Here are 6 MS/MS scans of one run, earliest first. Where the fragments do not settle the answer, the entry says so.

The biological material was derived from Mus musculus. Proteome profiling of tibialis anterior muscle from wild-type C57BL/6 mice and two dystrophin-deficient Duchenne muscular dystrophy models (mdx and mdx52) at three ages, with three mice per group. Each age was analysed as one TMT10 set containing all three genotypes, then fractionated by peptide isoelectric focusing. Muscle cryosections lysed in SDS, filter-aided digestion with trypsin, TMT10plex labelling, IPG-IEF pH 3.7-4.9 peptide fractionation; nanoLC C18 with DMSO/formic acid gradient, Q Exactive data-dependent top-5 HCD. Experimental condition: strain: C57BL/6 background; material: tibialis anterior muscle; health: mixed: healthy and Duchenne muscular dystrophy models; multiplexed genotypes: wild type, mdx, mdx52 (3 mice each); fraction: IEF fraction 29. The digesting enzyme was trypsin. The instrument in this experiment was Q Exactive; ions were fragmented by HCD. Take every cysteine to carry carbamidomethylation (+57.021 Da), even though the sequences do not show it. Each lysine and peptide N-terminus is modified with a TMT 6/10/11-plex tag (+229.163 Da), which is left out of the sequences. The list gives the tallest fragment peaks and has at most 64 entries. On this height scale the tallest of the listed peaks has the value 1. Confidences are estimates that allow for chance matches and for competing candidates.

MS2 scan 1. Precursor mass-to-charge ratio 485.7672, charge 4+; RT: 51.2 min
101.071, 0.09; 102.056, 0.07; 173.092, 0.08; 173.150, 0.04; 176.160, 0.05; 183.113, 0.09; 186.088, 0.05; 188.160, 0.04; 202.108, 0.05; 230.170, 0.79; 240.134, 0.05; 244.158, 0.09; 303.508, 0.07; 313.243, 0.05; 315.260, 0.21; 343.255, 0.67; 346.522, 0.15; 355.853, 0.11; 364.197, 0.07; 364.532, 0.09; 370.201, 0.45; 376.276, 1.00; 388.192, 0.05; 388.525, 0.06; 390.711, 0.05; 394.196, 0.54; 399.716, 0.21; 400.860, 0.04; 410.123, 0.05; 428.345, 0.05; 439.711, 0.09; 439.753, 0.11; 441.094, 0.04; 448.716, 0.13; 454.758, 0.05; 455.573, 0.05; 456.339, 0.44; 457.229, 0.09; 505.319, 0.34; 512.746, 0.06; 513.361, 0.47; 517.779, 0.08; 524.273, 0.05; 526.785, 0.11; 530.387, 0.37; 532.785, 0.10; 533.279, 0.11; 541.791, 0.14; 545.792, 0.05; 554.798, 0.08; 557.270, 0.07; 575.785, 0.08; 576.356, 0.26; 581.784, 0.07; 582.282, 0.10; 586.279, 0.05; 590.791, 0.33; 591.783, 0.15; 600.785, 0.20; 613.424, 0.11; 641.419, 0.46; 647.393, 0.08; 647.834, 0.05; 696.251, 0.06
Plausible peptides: no confident match

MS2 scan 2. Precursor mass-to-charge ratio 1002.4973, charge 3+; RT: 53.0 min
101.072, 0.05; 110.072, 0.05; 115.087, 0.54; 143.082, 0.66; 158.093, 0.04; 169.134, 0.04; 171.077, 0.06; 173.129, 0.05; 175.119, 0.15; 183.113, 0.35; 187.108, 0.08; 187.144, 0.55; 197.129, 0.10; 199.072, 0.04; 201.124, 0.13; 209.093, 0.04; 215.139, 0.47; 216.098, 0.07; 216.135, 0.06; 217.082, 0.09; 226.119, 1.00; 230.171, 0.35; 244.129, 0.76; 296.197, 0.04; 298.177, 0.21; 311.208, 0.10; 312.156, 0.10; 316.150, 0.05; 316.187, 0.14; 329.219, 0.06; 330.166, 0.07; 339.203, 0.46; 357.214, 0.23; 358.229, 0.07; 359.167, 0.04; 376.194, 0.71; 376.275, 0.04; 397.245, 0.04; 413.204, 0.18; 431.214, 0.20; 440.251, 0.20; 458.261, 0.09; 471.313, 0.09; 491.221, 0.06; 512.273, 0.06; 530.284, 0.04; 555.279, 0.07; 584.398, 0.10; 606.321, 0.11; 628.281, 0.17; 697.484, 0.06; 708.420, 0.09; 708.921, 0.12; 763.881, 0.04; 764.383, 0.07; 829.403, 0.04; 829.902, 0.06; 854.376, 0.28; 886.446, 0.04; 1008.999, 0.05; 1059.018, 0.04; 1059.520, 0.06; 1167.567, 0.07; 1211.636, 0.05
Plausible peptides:
* LTDVSQTSASLM[Oxidation]WEKPEHDGGSR - 75%
* something else - 25%
Peak assignments:
101.072, 0.05 <immonium Q>; 110.072, 0.05 <immonium H>; 115.087, 0.54 <unknown>; 143.082, 0.66 <unknown>; 158.093, 0.04 <y1-17>; 169.134, 0.04 <unknown>; 171.077, 0.06 <unknown>; 173.129, 0.05 <unknown>; 175.119, 0.15 <y1>; 183.113, 0.35 <unknown>; 187.108, 0.08 <unknown>; 187.144, 0.55 <unknown>; 197.129, 0.10 <unknown>; 199.072, 0.04 <unknown>; 201.124, 0.13 <unknown>; 209.093, 0.04 <unknown>; 215.139, 0.47 <unknown>; 216.098, 0.07 <unknown>; 216.135, 0.06 <unknown>; 217.082, 0.09 <unknown>; 226.119, 1.00 <unknown>; 230.171, 0.35 <cleaved tag>; 244.129, 0.76 <unknown>; 296.197, 0.04 <unknown>; 298.177, 0.21 <unknown>; 311.208, 0.10 <unknown>; 312.156, 0.10 <unknown>; 316.150, 0.05 <unknown>; 316.187, 0.14 <unknown>; 329.219, 0.06 <unknown>; 330.166, 0.07 <unknown>; 339.203, 0.46 <unknown>; 357.214, 0.23 <unknown>; 358.229, 0.07 <unknown>; 359.167, 0.04 <y4-17>; 376.194, 0.71 <y4>; 376.275, 0.04 <unknown>; 397.245, 0.04 <unknown>; 413.204, 0.18 <unknown>; 431.214, 0.20 <unknown>; 440.251, 0.20 <unknown>; 458.261, 0.09 <unknown>; 471.313, 0.09 <unknown>; 491.221, 0.06 <y5>; 512.273, 0.06 <unknown>; 530.284, 0.04 <unknown>; 555.279, 0.07 <unknown>; 584.398, 0.10 <unknown>; 606.321, 0.11 <y9^2>; 628.281, 0.17 <y6>; 697.484, 0.06 <unknown>; 708.420, 0.09 <unknown>; 708.921, 0.12 <unknown>; 763.881, 0.04 <y11^2>; 764.383, 0.07 <y11^2+i>; 829.403, 0.04 <unknown>; 829.902, 0.06 <unknown>; 854.376, 0.28 <y8>; 886.446, 0.04 <unknown>; 1008.999, 0.05 <unknown>; 1059.018, 0.04 <unknown>; 1059.520, 0.06 <unknown>; 1167.567, 0.07 <unknown>; 1211.636, 0.05 <y9>

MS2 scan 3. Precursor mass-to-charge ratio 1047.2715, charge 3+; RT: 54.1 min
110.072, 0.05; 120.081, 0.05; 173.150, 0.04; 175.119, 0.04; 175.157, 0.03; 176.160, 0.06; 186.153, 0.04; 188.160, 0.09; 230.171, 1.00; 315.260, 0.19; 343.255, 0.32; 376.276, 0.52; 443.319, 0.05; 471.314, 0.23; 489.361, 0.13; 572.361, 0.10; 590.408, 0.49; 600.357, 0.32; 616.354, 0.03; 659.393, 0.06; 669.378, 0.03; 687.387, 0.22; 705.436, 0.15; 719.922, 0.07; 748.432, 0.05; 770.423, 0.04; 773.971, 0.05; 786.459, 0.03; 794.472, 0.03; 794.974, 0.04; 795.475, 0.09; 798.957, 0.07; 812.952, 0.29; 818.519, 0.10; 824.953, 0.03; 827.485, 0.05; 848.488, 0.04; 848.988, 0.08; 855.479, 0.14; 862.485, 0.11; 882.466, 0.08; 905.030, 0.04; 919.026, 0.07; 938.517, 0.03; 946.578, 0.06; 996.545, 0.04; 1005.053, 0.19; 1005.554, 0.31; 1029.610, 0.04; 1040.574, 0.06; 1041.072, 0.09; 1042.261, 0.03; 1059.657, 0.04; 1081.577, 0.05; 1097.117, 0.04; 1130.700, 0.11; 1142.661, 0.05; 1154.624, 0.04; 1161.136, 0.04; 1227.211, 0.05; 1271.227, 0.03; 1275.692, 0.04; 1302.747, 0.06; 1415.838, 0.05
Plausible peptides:
* LQESPAPEKGEVLGDALQLDTLK selected as M+1 - 99%
Peak assignments:
110.072, 0.05 <unknown>; 120.081, 0.05 <unknown>; 173.150, 0.04 <unknown>; 175.119, 0.04 <unknown>; 175.157, 0.03 <unknown>; 176.160, 0.06 <unknown>; 186.153, 0.04 <unknown>; 188.160, 0.09 <unknown>; 230.171, 1.00 <cleaved tag>; 315.260, 0.19 <a1>; 343.255, 0.32 <b1>; 376.276, 0.52 <y1>; 443.319, 0.05 <a2>; 471.314, 0.23 <b2>; 489.361, 0.13 <y2>; 572.361, 0.10 <a3>; 590.408, 0.49 <y3>; 600.357, 0.32 <b3>; 616.354, 0.03 <unknown>; 659.393, 0.06 <a4>; 669.378, 0.03 <b4-18>; 687.387, 0.22 <b4>; 705.436, 0.15 <y4>; 719.922, 0.07 <b9^2>; 748.432, 0.05 <b10^2>; 770.423, 0.04 <internal PEKGE>; 773.971, 0.05 <unknown>; 786.459, 0.03 <unknown>; 794.472, 0.03 <unknown>; 794.974, 0.04 <unknown>; 795.475, 0.09 <unknown>; 798.957, 0.07 <unknown>; 812.952, 0.29 <b11^2>; 818.519, 0.10 <y5>; 824.953, 0.03 <unknown>; 827.485, 0.05 <a6>; 848.488, 0.04 <unknown>; 848.988, 0.08 <unknown>; 855.479, 0.14 <b6>; 862.485, 0.11 <b12^2>; 882.466, 0.08 <unknown>; 905.030, 0.04 <unknown>; 919.026, 0.07 <b13^2>; 938.517, 0.03 <unknown>; 946.578, 0.06 <y6>; 996.545, 0.04 <b15-17^2>; 1005.053, 0.19 <b15^2>; 1005.554, 0.31 <b15^2+i>; 1029.610, 0.04 <y15^2>; 1040.574, 0.06 <b16^2>; 1041.072, 0.09 <b16^2+i>; 1042.261, 0.03 <unknown>; 1059.657, 0.04 <y7>; 1081.577, 0.05 <b8>; 1097.117, 0.04 <b17^2>; 1130.700, 0.11 <y8>; 1142.661, 0.05 <y17^2>; 1154.624, 0.04 <unknown>; 1161.136, 0.04 <b18^2>; 1227.211, 0.05 <unknown>; 1271.227, 0.03 <unknown>; 1275.692, 0.04 <unknown>; 1302.747, 0.06 <y10>; 1415.838, 0.05 <y11>

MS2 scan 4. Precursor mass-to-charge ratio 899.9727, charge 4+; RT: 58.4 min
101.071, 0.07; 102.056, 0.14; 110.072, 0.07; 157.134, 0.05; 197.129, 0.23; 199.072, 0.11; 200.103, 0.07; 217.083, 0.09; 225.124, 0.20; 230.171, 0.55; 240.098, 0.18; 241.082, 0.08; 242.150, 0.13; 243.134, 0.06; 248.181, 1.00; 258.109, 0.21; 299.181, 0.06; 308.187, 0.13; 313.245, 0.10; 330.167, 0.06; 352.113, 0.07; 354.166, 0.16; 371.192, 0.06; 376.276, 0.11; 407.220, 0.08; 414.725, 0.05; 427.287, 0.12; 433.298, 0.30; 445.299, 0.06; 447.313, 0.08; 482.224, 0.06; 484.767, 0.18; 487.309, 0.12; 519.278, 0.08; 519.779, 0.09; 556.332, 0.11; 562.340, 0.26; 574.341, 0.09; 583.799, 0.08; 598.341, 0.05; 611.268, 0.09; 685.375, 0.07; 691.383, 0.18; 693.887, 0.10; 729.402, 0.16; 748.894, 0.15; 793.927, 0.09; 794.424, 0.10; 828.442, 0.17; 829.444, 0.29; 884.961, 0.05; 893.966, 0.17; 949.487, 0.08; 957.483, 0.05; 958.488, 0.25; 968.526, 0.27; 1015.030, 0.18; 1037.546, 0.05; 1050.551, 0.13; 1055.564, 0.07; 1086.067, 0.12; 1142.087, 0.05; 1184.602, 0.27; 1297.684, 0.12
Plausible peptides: none found

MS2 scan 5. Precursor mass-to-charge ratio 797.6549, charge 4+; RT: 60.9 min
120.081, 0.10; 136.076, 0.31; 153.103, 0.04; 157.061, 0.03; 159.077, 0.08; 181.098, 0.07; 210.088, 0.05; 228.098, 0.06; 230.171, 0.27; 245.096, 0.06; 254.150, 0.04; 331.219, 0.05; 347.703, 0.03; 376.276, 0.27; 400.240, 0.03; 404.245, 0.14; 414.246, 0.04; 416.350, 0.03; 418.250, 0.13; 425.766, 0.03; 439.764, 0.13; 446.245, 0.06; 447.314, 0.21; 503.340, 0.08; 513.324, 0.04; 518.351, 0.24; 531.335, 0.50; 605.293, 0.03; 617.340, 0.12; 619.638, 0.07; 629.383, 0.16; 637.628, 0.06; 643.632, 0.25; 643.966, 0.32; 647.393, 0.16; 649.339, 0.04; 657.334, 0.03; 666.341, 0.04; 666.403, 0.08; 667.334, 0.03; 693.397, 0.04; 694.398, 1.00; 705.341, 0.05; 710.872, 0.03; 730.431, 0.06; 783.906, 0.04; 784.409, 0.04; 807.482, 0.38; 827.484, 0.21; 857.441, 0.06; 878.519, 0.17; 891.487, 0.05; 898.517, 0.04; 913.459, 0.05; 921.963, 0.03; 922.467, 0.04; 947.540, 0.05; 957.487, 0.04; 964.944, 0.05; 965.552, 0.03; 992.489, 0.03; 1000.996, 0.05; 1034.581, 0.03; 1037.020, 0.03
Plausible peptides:
* TSLYLASSASAEFFADIALAPM[Oxidation]EAAK with a calcium ion in place of two protons (+37.947 Da) (unlocalised) - 35%
* TSLYLASSASAEFFADIALAP[Oxidation]MEAAK with a calcium ion in place of two protons (+37.947 Da) (unlocalised) - 5%
* something else - 60%
Peak assignments under the best match:
120.081, 0.10 <immonium F>; 136.076, 0.31 <immonium Y>; 153.103, 0.04 <unknown>; 157.061, 0.03 <unknown>; 159.077, 0.08 <internal AS>; 181.098, 0.07 <unknown>; 210.088, 0.05 <unknown>; 228.098, 0.06 <unknown>; 230.171, 0.27 <cleaved tag>; 245.096, 0.06 <internal PM[Oxidation]>; 254.150, 0.04 <unknown>; 331.219, 0.05 <b1>; 347.703, 0.03 <unknown>; 376.276, 0.27 <y1>; 400.240, 0.03 <b2-18>; 404.245, 0.14 <unknown>; 414.246, 0.04 <y6-64^2>; 416.350, 0.03 <unknown>; 418.250, 0.13 <b2>; 425.766, 0.03 <unknown>; 439.764, 0.13 <unknown>; 446.245, 0.06 <y6^2>; 447.314, 0.21 <y2>; 503.340, 0.08 <a3>; 513.324, 0.04 <b3-18>; 518.351, 0.24 <y3>; 531.335, 0.50 <b3>; 605.293, 0.03 <unknown>; 617.340, 0.12 <unknown>; 619.638, 0.07 <unknown>; 629.383, 0.16 <y4-18>; 637.628, 0.06 <unknown>; 643.632, 0.25 <unknown>; 643.966, 0.32 <unknown>; 647.393, 0.16 <y4>; 649.339, 0.04 <unknown>; 657.334, 0.03 <unknown>; 666.341, 0.04 <unknown>; 666.403, 0.08 <a4>; 667.334, 0.03 <unknown>; 693.397, 0.04 <unknown>; 694.398, 1.00 <b4>; 705.341, 0.05 <unknown>; 710.872, 0.03 <unknown>; 730.431, 0.06 <y5-64>; 783.906, 0.04 <unknown>; 784.409, 0.04 <unknown>; 807.482, 0.38 <b5>; 827.484, 0.21 <y6-64>; 857.441, 0.06 <unknown>; 878.519, 0.17 <b6>; 891.487, 0.05 <y6>; 898.517, 0.04 <y7-64>; 913.459, 0.05 <unknown>; 921.963, 0.03 <unknown>; 922.467, 0.04 <unknown>; 947.540, 0.05 <b7-18>; 957.487, 0.04 <unknown>; 964.944, 0.05 <unknown>; 965.552, 0.03 <b7>; 992.489, 0.03 <unknown>; 1000.996, 0.05 <unknown>; 1034.581, 0.03 <b8-18>; 1037.020, 0.03 <unknown>

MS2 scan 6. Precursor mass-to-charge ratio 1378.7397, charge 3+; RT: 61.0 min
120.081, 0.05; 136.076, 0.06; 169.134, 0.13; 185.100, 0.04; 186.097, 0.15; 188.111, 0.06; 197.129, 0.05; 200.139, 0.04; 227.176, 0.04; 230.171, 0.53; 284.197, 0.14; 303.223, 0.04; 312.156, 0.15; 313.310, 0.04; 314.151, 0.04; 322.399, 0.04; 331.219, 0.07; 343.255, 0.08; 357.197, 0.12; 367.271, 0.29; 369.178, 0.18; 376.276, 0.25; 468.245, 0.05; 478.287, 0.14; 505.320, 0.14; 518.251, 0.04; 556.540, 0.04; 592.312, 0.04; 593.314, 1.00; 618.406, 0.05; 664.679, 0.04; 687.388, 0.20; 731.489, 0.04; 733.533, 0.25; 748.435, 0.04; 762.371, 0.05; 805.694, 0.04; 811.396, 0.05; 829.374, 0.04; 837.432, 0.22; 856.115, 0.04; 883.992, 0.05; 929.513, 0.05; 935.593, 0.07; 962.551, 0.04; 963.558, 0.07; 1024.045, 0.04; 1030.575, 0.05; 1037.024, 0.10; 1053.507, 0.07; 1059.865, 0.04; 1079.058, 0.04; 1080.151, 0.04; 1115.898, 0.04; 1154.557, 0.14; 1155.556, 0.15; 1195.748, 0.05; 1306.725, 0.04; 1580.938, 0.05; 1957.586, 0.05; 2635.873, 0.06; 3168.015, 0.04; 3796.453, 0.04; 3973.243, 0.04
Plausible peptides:
* TFDPFSETPVDGVIAATCSVQVISGQFLSDKK selected as M+3 - 90%
Peak assignments:
120.081, 0.05 <immonium F>; 136.076, 0.06 <unknown>; 169.134, 0.13 <internal PV-28>; 185.100, 0.04 <unknown>; 186.097, 0.15 <unknown>; 188.111, 0.06 <unknown>; 197.129, 0.05 <internal PV>; 200.139, 0.04 <unknown>; 227.176, 0.04 <unknown>; 230.171, 0.53 <cleaved tag>; 284.197, 0.14 <internal VIA>; 303.223, 0.04 <a1>; 312.156, 0.15 <internal PVD>; 313.310, 0.04 <unknown>; 314.151, 0.04 <unknown>; 322.399, 0.04 <unknown>; 331.219, 0.07 <b1>; 343.255, 0.08 <unknown>; 357.197, 0.12 <unknown>; 367.271, 0.29 <y2^2>; 369.178, 0.18 <internal PVDG>; 376.276, 0.25 <y1>; 468.245, 0.05 <internal PVDGV>; 478.287, 0.14 <b2>; 505.320, 0.14 <unknown>; 518.251, 0.04 <unknown>; 556.540, 0.04 <unknown>; 592.312, 0.04 <unknown>; 593.314, 1.00 <b3>; 618.406, 0.05 <unknown>; 664.679, 0.04 <unknown>; 687.388, 0.20 <unknown>; 731.489, 0.04 <unknown>; 733.533, 0.25 <y2>; 748.435, 0.04 <unknown>; 762.371, 0.05 <unknown>; 805.694, 0.04 <unknown>; 811.396, 0.05 <unknown>; 829.374, 0.04 <unknown>; 837.432, 0.22 <b5>; 856.115, 0.04 <unknown>; 883.992, 0.05 <unknown>; 929.513, 0.05 <unknown>; 935.593, 0.07 <y4>; 962.551, 0.04 <unknown>; 963.558, 0.07 <unknown>; 1024.045, 0.04 <unknown>; 1030.575, 0.05 <unknown>; 1037.024, 0.10 <unknown>; 1053.507, 0.07 <b7>; 1059.865, 0.04 <unknown>; 1079.058, 0.04 <unknown>; 1080.151, 0.04 <unknown>; 1115.898, 0.04 <unknown>; 1154.557, 0.14 <b8>; 1155.556, 0.15 <b8+i>; 1195.748, 0.05 <y6>; 1306.725, 0.04 <unknown>; 1580.938, 0.05 <y10>; 1957.586, 0.05 <unknown>; 2635.873, 0.06 <unknown>; 3168.015, 0.04 <unknown>; 3796.453, 0.04 <unknown>; 3973.243, 0.04 <unknown>